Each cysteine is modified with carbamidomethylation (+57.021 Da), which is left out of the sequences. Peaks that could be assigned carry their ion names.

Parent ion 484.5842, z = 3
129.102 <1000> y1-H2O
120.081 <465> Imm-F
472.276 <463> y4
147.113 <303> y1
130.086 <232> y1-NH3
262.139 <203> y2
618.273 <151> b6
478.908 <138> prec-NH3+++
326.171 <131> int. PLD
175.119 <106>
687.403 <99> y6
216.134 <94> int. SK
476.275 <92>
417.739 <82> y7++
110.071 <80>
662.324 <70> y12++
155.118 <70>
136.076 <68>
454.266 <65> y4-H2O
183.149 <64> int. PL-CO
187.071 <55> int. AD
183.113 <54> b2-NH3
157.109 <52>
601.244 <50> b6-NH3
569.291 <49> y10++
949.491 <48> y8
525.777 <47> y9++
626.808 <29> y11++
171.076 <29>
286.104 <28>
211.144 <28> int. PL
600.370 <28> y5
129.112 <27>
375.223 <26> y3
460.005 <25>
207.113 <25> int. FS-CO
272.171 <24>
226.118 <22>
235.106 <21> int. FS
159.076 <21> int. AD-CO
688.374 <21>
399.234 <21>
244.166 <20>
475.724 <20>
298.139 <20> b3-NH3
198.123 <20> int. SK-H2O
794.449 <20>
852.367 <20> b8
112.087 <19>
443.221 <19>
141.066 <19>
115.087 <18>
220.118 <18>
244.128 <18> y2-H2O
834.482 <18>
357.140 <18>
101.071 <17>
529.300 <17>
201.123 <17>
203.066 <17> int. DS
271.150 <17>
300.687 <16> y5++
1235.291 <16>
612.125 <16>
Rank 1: KADSTDFSKPLDK, firm
Modifications: none; Elemental formula: C63H102N16O23; Precursor error: +0.3 ppm; Share of listed intensity explained: 81%; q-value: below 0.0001; Observed mass: 1450.731 Da; Residues the ladder does not order: none

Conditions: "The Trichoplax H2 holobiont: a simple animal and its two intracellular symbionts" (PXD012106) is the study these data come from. Species: Trichoplax sp. H2. Sample details: material: whole animals. Protein cleavage by trypsin. Spectra were acquired by HCD fragmentation; the instrument was Q Exactive.